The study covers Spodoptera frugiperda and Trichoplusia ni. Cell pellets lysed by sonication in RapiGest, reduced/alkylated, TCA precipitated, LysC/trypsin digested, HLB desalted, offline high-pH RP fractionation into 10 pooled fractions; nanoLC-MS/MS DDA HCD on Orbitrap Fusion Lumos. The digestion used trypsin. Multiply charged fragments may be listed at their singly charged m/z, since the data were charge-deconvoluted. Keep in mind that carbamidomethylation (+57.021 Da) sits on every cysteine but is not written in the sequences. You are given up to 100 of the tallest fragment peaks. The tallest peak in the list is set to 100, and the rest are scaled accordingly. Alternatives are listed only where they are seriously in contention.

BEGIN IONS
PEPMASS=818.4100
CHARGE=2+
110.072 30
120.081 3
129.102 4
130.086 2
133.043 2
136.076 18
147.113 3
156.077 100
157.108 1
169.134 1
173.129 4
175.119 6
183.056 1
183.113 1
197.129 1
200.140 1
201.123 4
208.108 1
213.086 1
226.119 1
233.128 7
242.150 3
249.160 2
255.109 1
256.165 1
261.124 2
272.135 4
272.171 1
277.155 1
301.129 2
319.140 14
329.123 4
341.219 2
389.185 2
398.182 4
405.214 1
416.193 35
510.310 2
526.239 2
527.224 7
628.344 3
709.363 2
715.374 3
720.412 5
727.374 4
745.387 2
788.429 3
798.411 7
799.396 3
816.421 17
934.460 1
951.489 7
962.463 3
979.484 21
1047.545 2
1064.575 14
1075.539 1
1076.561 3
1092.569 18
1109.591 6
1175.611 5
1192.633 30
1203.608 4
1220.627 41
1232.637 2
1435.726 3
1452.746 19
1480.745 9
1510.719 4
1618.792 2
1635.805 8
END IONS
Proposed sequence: RDLASTTAYLQPYH - near certain, 99%
Mods: none
Molecular formula: C73H110N20O23
Theoretical neutral mass: 1634.8053 Da
Bonds covered: 8 of 13
Observed mass: 1634.805 Da
Order not shown by the fragments: R1-D2, L3-T7
Fragment annotation: 110.07 Imm-H | 136.08 Imm-Y | 156.08 y1 | 226.12 internal-QP | 233.13 internal-PY-28 | 242.15 internal-LQ | 249.16 internal-YL-28 | 255.11 b2-17 | 261.12 internal-PY | 272.14 b2 | 277.16 internal-YL | 301.13 y2-18 | 319.14 y2 | 389.19 internal-QPY | 398.18 y3-18 | 405.21 internal-YLQ | 416.19 y3 | 526.24 y4-18 | 527.22 y4-17 | 727.37 b7-18 | 745.39 b7 | 788.43 a8 | 798.41 b8-18 | 799.40 b8-17 | 816.42 b8 | 951.49 a9 | 962.46 b9-17 | 979.48 b9 | 1064.58 a10 | 1075.54 b10-17 | 1092.57 b10 | 1192.63 a11 | 1203.61 b11-17 | 1220.63 b11 | 1452.75 a13 | 1480.75 b13 | 1635.81 parent